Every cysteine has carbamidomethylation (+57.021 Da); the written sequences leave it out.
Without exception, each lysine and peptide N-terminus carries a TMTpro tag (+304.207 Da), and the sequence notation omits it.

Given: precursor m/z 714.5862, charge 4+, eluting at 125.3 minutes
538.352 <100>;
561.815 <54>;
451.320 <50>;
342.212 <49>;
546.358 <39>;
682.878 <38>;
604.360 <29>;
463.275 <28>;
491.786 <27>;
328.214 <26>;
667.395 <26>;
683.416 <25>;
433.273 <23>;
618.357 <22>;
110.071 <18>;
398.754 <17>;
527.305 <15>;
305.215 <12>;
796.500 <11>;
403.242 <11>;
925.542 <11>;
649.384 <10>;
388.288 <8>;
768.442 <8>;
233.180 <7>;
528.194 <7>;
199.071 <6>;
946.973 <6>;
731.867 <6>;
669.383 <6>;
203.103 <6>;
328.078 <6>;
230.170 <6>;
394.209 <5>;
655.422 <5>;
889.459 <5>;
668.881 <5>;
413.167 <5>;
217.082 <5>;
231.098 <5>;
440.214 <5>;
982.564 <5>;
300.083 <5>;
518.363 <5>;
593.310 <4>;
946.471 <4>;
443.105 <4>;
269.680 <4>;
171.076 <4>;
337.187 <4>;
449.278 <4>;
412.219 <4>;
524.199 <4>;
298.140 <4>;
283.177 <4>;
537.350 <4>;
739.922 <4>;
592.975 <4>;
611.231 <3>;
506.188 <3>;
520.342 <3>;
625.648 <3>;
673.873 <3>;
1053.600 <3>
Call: QLHLEGAS(+79.97)LELS(+79.97)DDDTESK (almost certain)
Mods: phosphorylation on S8 and phosphorylation on S12
Formula: C102[13C]14H191N25[15N]4O49P2
Calculated monoisotopic mass: 2854.3172 Da
Precursor error: -0.5 ppm
Share of listed intensity explained: 76%
Cleavages seen: 12 of 18
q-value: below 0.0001
Neutral mass: 2854.316 Da
Order taken from the database: S8-E10, L11-D15
Labelled peaks:
538.352 <100> "y2";
561.815 <54> "b8-H3PO4^2";
451.320 <50> "y1";
342.212 <49> "b3^2";
546.358 <39> "b2";
682.878 <38> "b10-H3PO4^2";
604.360 <29> "?";
463.275 <28> "b5^2";
491.786 <27> "b6^2";
328.214 <26> "?";
667.395 <26> "y3";
683.416 <25> "b3";
433.273 <23> "b1";
618.357 <22> "b9-H3PO4^2";
110.071 <18> "imm(H)";
398.754 <17> "b4^2";
527.305 <15> "b7^2";
305.215 <12> "whole tag";
796.500 <11> "b4";
403.242 <11> "?";
925.542 <11> "b5";
649.384 <10> "y3-H2O";
388.288 <8> "?";
768.442 <8> "y4";
233.180 <7> "?";
528.194 <7> "?";
199.071 <6> "int(DT-H2O)";
946.973 <6> "?";
731.867 <6> "b10^2";
669.383 <6> "?";
203.103 <6> "int(TE-CO)";
328.078 <6> "?";
230.170 <6> "?";
394.209 <5> "?";
655.422 <5> "a3";
889.459 <5> "?";
668.881 <5> "?";
413.167 <5> "?";
217.082 <5> "int(DT)";
231.098 <5> "int(TE)";
440.214 <5> "?";
982.564 <5> "b6";
300.083 <5> "?";
518.363 <5> "a2";
593.310 <4> "?";
946.471 <4> "?";
443.105 <4> "?";
269.680 <4> "y2^2";
171.076 <4> "?";
337.187 <4> "?";
449.278 <4> "?";
412.219 <4> "?";
524.199 <4> "?";
298.140 <4> "?";
283.177 <4> "?";
537.350 <4> "?";
739.922 <4> "?";
592.975 <4> "?";
611.231 <3> "?";
506.188 <3> "?";
520.342 <3> "y2-H2O";
625.648 <3> "?";
673.873 <3> "?";
1053.600 <3> "b7"

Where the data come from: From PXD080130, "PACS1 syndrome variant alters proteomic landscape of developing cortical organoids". The material is from Homo sapiens. The sample: material: cortical organoids. Proteins were subjected to digestion with trypsin. Spectra from Orbitrap Fusion Lumos, fragmentation method HCD.